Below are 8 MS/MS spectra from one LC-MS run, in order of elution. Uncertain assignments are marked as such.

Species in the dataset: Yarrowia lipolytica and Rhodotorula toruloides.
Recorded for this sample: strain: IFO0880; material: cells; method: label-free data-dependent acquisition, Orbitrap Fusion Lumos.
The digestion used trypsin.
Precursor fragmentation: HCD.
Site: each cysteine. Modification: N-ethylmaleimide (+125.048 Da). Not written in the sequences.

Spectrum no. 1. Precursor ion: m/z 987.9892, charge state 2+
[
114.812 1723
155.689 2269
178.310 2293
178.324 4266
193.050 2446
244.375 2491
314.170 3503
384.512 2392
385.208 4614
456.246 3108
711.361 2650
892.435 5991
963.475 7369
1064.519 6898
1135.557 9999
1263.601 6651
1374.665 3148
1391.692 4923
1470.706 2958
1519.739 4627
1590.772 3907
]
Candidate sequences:
#1 AELAAQQQATAGDGTTSGAVK [90%]
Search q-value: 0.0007; Source protein: WD40-repeat-containing domain protein (AAT19DRAFT_14438, A0A2T0ABP8)
Peak labels:
[
114.812 1723 "n/a"
155.689 2269 "n/a"
178.310 2293 "n/a"
178.324 4266 "n/a"
193.050 2446 "n/a"
244.375 2491 "n/a"
314.170 3503 "b3"
384.512 2392 "n/a"
385.208 4614 "b4"
456.246 3108 "b5"
711.361 2650 "n/a"
892.435 5991 "y10"
963.475 7369 "y11"
1064.519 6898 "y12"
1135.557 9999 "y13"
1263.601 6651 "y14"
1374.665 3148 "y15-NH3"
1391.692 4923 "y15"
1470.706 2958 "n/a"
1519.739 4627 "y16"
1590.772 3907 "y17"
]

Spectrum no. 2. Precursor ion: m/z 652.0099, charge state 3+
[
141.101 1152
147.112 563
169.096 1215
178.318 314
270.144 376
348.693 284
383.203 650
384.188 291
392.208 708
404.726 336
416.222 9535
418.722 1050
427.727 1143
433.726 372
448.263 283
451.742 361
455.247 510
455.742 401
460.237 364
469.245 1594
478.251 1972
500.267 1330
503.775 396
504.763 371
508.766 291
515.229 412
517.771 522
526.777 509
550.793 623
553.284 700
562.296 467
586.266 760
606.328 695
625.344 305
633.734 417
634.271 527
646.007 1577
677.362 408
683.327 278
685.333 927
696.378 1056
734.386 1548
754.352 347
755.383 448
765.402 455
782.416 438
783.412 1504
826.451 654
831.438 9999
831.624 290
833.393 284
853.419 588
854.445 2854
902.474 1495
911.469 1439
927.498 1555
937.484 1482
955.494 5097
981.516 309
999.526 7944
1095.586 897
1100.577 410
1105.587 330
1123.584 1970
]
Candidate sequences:
#1 VGRQPSASATPAPGASAMAVK [99%]
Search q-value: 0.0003
Peak labels:
[
141.101 1152 "int(PA-CO)"
147.112 563 "y1"
169.096 1215 "int(PA)"
178.318 314 "n/a"
270.144 376 "int(ATP)"
348.693 284 "b7^2"
383.203 650 "b8-H2O^2"
384.188 291 "int(QPSA)"
392.208 708 "b8^2"
404.726 336 "n/a"
416.222 9535 "y9^2"
418.722 1050 "b9-H2O^2"
427.727 1143 "b9^2"
433.726 372 "n/a"
448.263 283 "y4"
451.742 361 "y10^2"
455.247 510 "n/a"
455.742 401 "n/a"
460.237 364 "n/a"
469.245 1594 "b10-H2O^2"
478.251 1972 "b10^2"
500.267 1330 "y11^2"
503.775 396 "n/a"
504.763 371 "n/a"
508.766 291 "n/a"
515.229 412 "int(PGASAM)"
517.771 522 "b11-H2O^2"
526.777 509 "b11^2"
550.793 623 "y12^2"
553.284 700 "n/a"
562.296 467 "b12^2"
586.266 760 "n/a"
606.328 695 "y6"
625.344 305 "b6"
633.734 417 "n/a"
634.271 527 "n/a"
646.007 1577 "parent-H2O^3"
677.362 408 "y7"
683.327 278 "n/a"
685.333 927 "n/a"
696.378 1056 "b7"
734.386 1548 "y8"
754.352 347 "n/a"
755.383 448 "n/a"
765.402 455 "b8-H2O"
782.416 438 "n/a"
783.412 1504 "b8"
826.451 654 "a9"
831.438 9999 "y9"
831.624 290 "n/a"
833.393 284 "n/a"
853.419 588 "n/a"
854.445 2854 "b9"
902.474 1495 "y10"
911.469 1439 "n/a"
927.498 1555 "a10"
937.484 1482 "b10-H2O"
955.494 5097 "b10"
981.516 309 "y11-H2O"
999.526 7944 "y11"
1095.586 897 "a12"
1100.577 410 "y12"
1105.587 330 "n/a"
1123.584 1970 "b12"
]

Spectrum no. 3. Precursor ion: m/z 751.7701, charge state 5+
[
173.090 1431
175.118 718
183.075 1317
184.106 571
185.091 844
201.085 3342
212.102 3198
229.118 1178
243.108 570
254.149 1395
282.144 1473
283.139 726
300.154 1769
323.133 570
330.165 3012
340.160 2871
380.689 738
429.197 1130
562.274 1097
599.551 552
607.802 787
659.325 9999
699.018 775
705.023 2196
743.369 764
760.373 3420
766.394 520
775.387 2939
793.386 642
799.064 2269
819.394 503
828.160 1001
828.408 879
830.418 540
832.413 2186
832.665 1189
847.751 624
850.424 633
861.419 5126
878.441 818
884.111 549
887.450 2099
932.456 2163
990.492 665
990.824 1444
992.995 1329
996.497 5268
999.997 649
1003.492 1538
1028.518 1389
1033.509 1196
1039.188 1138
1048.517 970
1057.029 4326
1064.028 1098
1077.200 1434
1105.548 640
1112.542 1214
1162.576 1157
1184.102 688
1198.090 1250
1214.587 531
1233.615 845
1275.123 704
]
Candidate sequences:
#1 EAVEPNQPANAQLREDRLPNPSNPNAATTPSYHR [90%]
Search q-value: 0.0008
Peak labels:
[
173.090 1431 "a2"
175.118 718 "y1"
183.075 1317 "b2-H2O"
184.106 571 "int(PN-CO)"
185.091 844 "int(PS)"
201.085 3342 "b2"
212.102 3198 "int(PN)"
229.118 1178 "int(VE)"
243.108 570 "int(NQ)"
254.149 1395 "n/a"
282.144 1473 "b3-H2O"
283.139 726 "int(PAN)"
300.154 1769 "b3"
323.133 570 "n/a"
330.165 3012 "y5^2"
340.160 2871 "int(PNQ)"
380.689 738 "y6^2"
429.197 1130 "b4"
562.274 1097 "y4"
599.551 552 "n/a"
607.802 787 "y11^2"
659.325 9999 "y5"
699.018 775 "n/a"
705.023 2196 "n/a"
743.369 764 "n/a"
760.373 3420 "y6"
766.394 520 "n/a"
775.387 2939 "n/a"
793.386 642 "n/a"
799.064 2269 "n/a"
819.394 503 "n/a"
828.160 1001 "n/a"
828.408 879 "n/a"
830.418 540 "n/a"
832.413 2186 "n/a"
832.665 1189 "n/a"
847.751 624 "b23^3"
850.424 633 "n/a"
861.419 5126 "y7"
878.441 818 "n/a"
884.111 549 "n/a"
887.450 2099 "n/a"
932.456 2163 "y8"
990.492 665 "n/a"
990.824 1444 "n/a"
992.995 1329 "n/a"
996.497 5268 "y27^3"
999.997 649 "n/a"
1003.492 1538 "y9"
1028.518 1389 "n/a"
1033.509 1196 "n/a"
1039.188 1138 "y28^3"
1048.517 970 "n/a"
1057.029 4326 "n/a"
1064.028 1098 "n/a"
1077.200 1434 "y29^3"
1105.548 640 "n/a"
1112.542 1214 "n/a"
1162.576 1157 "n/a"
1184.102 688 "n/a"
1198.090 1250 "n/a"
1214.587 531 "y11"
1233.615 845 "n/a"
1275.123 704 "n/a"
]

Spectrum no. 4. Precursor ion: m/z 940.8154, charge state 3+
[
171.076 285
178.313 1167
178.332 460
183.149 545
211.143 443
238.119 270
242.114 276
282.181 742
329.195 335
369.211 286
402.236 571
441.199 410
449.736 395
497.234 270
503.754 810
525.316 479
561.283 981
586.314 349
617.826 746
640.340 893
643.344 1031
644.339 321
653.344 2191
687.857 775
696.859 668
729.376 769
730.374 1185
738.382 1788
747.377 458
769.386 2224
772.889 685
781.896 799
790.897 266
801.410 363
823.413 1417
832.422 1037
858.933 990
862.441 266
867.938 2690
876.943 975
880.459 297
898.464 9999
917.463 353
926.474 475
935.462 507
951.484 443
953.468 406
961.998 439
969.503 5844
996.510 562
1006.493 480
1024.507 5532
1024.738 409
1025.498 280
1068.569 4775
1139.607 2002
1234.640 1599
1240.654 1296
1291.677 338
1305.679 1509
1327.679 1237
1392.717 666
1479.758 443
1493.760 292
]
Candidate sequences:
#1 RATPVDEPSAPIASTSTAVAPASGPSPTGK [99%]
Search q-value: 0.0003
Peak labels:
[
171.076 285 "n/a"
178.313 1167 "n/a"
178.332 460 "n/a"
183.149 545 "int(PI-CO)"
211.143 443 "int(PI)"
238.119 270 "n/a"
242.114 276 "int(SGP)"
282.181 742 "int(API)"
329.195 335 "b3"
369.211 286 "int(ATPV)"
402.236 571 "y4"
441.199 410 "int(PVDE)"
449.736 395 "y10^2"
497.234 270 "int(PASGPS)"
503.754 810 "b10-H2O^2"
525.316 479 "b5"
561.283 981 "b11^2"
586.314 349 "y6"
617.826 746 "b12^2"
640.340 893 "b6"
643.344 1031 "y7"
644.339 321 "b13-H2O^2"
653.344 2191 "b13^2"
687.857 775 "b14-H2O^2"
696.859 668 "b14^2"
729.376 769 "n/a"
730.374 1185 "y8"
738.382 1788 "b15-H2O^2"
747.377 458 "b15^2"
769.386 2224 "b7"
772.889 685 "n/a"
781.896 799 "b16-H2O^2"
790.897 266 "b16^2"
801.410 363 "y9"
823.413 1417 "n/a"
832.422 1037 "b17-H2O^2"
858.933 990 "n/a"
862.441 266 "n/a"
867.938 2690 "b18-H2O^2"
876.943 975 "b18^2"
880.459 297 "y10-H2O"
898.464 9999 "y10"
917.463 353 "b19-H2O^2"
926.474 475 "b19^2"
935.462 507 "b9-H2O"
951.484 443 "y11-H2O"
953.468 406 "b9"
961.998 439 "b20^2"
969.503 5844 "y11"
996.510 562 "a10"
1006.493 480 "b10-H2O"
1024.507 5532 "b10"
1024.738 409 "n/a"
1025.498 280 "n/a"
1068.569 4775 "y12"
1139.607 2002 "y13"
1234.640 1599 "b12"
1240.654 1296 "y14"
1291.677 338 "n/a"
1305.679 1509 "b13"
1327.679 1237 "y15"
1392.717 666 "b14"
1479.758 443 "n/a"
1493.760 292 "b15"
]

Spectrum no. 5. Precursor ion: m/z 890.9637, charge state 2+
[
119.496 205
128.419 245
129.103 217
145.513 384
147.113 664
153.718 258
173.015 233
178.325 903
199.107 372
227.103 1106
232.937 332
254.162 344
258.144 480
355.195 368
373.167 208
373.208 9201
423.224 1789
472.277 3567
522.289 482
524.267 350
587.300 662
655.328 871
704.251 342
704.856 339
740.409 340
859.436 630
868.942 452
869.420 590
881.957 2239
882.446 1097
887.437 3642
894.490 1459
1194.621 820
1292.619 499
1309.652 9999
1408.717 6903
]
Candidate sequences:
#1 RPFGEGAATPPLDVPEK [90%]
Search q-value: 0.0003
Peak labels:
[
119.496 205 "n/a"
128.419 245 "n/a"
129.103 217 "y1-H2O"
145.513 384 "n/a"
147.113 664 "y1"
153.718 258 "n/a"
173.015 233 "n/a"
178.325 903 "n/a"
199.107 372 "int(TP)"
227.103 1106 "int(PE)"
232.937 332 "n/a"
254.162 344 "b2"
258.144 480 "y2-H2O"
355.195 368 "y3-H2O"
373.167 208 "n/a"
373.208 9201 "y3"
423.224 1789 "int(PPLD)"
472.277 3567 "y4"
522.289 482 "int(PPLDV)"
524.267 350 "n/a"
587.300 662 "b5"
655.328 871 "b13^2"
704.251 342 "n/a"
704.856 339 "b14^2"
740.409 340 "n/a"
859.436 630 "a9"
868.942 452 "n/a"
869.420 590 "b9-H2O"
881.957 2239 "parent-H2O^2"
882.446 1097 "parent-NH3^2"
887.437 3642 "b9"
894.490 1459 "y8"
1194.621 820 "b12"
1292.619 499 "b13-NH3"
1309.652 9999 "b13"
1408.717 6903 "b14"
]

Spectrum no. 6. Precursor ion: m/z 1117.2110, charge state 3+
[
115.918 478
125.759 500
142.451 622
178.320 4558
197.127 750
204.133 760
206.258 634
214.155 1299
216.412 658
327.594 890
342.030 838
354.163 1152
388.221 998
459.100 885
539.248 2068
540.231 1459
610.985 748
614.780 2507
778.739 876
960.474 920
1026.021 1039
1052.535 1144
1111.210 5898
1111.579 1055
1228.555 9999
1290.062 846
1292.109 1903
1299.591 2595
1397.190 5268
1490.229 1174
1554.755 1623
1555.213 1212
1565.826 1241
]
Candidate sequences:
#1 QLEADPISSQRPGAGSTIEIAPSANDGGQNPSGK [60%]
#2 something unlisted [40%]
Peak labels:
[
115.918 478 "n/a"
125.759 500 "n/a"
142.451 622 "n/a"
178.320 4558 "n/a"
197.127 750 "n/a"
204.133 760 "y2"
206.258 634 "n/a"
214.155 1299 "a2"
216.412 658 "n/a"
327.594 890 "n/a"
342.030 838 "n/a"
354.163 1152 "b3-NH3"
388.221 998 "y4"
459.100 885 "n/a"
539.248 2068 "b5-H2O"
540.231 1459 "b5-NH3"
610.985 748 "n/a"
614.780 2507 "y13^2"
778.739 876 "n/a"
960.474 920 "b19-H2O^2"
1026.021 1039 "b20^2"
1052.535 1144 "b21-H2O^2"
1111.210 5898 "parent-H2O^3"
1111.579 1055 "n/a"
1228.555 9999 "y13"
1290.062 846 "n/a"
1292.109 1903 "y27^2"
1299.591 2595 "y14"
1397.190 5268 "y29^2"
1490.229 1174 "y31^2"
1554.755 1623 "y32^2"
1555.213 1212 "n/a"
1565.826 1241 "n/a"
]

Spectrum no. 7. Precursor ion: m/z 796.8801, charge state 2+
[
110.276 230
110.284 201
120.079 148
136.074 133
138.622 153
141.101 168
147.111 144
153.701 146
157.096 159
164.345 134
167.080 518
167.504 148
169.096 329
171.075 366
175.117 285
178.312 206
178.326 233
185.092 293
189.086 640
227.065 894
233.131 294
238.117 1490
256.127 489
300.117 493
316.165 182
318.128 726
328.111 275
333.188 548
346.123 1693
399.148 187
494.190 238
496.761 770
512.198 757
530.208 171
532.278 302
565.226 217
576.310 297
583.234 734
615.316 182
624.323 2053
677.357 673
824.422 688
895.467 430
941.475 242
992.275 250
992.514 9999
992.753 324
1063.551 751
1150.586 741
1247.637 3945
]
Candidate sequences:
#1 [+42.0106]-SDTPSAPAFTSGVASR [99%]
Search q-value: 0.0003
Peak labels:
[
110.276 230 "n/a"
110.284 201 "n/a"
120.079 148 "Imm-F"
136.074 133 "n/a"
138.622 153 "n/a"
141.101 168 "int(AP-CO)"
147.111 144 "n/a"
153.701 146 "n/a"
157.096 159 "int(GV)"
164.345 134 "n/a"
167.080 518 "int(PS-H2O)"
167.504 148 "n/a"
169.096 329 "int(AP)"
171.075 366 "int(TS-H2O)"
175.117 285 "y1"
178.312 206 "n/a"
178.326 233 "n/a"
185.092 293 "int(PS)"
189.086 640 "int(TS)"
227.065 894 "b2-H2O"
233.131 294 "n/a"
238.117 1490 "int(PSA-H2O)"
256.127 489 "int(PSA)"
300.117 493 "n/a"
316.165 182 "y3-NH3"
318.128 726 "a3"
328.111 275 "b3-H2O"
333.188 548 "y3"
346.123 1693 "b3"
399.148 187 "n/a"
494.190 238 "n/a"
496.761 770 "y10^2"
512.198 757 "b5-H2O"
530.208 171 "b5"
532.278 302 "y11^2"
565.226 217 "n/a"
576.310 297 "y6"
583.234 734 "b6-H2O"
615.316 182 "y13-H2O^2"
624.323 2053 "y13^2"
677.357 673 "y7"
824.422 688 "y8"
895.467 430 "y9"
941.475 242 "n/a"
992.275 250 "n/a"
992.514 9999 "y10"
992.753 324 "n/a"
1063.551 751 "y11"
1150.586 741 "y12"
1247.637 3945 "y13"
]

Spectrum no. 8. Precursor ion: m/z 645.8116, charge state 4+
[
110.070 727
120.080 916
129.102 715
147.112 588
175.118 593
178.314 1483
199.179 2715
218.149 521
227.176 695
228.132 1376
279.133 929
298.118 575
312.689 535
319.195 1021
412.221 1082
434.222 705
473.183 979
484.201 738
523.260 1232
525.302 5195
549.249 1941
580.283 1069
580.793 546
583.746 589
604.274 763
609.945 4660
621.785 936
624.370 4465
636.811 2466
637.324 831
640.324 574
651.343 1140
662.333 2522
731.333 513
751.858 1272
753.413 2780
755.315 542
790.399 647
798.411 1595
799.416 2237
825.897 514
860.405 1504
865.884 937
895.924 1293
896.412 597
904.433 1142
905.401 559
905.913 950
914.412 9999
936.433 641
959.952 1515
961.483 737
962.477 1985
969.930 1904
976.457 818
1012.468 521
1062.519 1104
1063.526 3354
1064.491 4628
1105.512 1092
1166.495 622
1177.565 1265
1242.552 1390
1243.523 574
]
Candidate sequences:
#1 KGPEIVEPCFIHEDAQIDDTAK [99%]
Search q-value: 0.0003
Peak labels:
[
110.070 727 "Imm-H"
120.080 916 "Imm-F"
129.102 715 "y1-H2O"
147.112 588 "y1"
175.118 593 "n/a"
178.314 1483 "n/a"
199.179 2715 "n/a"
218.149 521 "y2"
227.176 695 "n/a"
228.132 1376 "n/a"
279.133 929 "n/a"
298.118 575 "n/a"
312.689 535 "b6^2"
319.195 1021 "y3"
412.221 1082 "b4"
434.222 705 "y4"
473.183 979 "int(PCF)"
484.201 738 "n/a"
523.260 1232 "n/a"
525.302 5195 "b5"
549.249 1941 "y5"
580.283 1069 "n/a"
580.793 546 "n/a"
583.746 589 "n/a"
604.274 763 "n/a"
609.945 4660 "y15^3"
621.785 936 "y11^2"
624.370 4465 "b6"
636.811 2466 "n/a"
637.324 831 "n/a"
640.324 574 "n/a"
651.343 1140 "n/a"
662.333 2522 "y6"
731.333 513 "n/a"
751.858 1272 "y13^2"
753.413 2780 "b7"
755.315 542 "n/a"
790.399 647 "y7"
798.411 1595 "n/a"
799.416 2237 "n/a"
825.897 514 "n/a"
860.405 1504 "b14^2"
865.884 937 "y14^2"
895.924 1293 "b15^2"
896.412 597 "n/a"
904.433 1142 "n/a"
905.401 559 "y15-H2O^2"
905.913 950 "n/a"
914.412 9999 "y15^2"
936.433 641 "n/a"
959.952 1515 "b16^2"
961.483 737 "n/a"
962.477 1985 "n/a"
969.930 1904 "y16-H2O^2"
976.457 818 "y9"
1012.468 521 "n/a"
1062.519 1104 "n/a"
1063.526 3354 "n/a"
1064.491 4628 "n/a"
1105.512 1092 "y10"
1166.495 622 "n/a"
1177.565 1265 "n/a"
1242.552 1390 "y11"
1243.523 574 "n/a"
]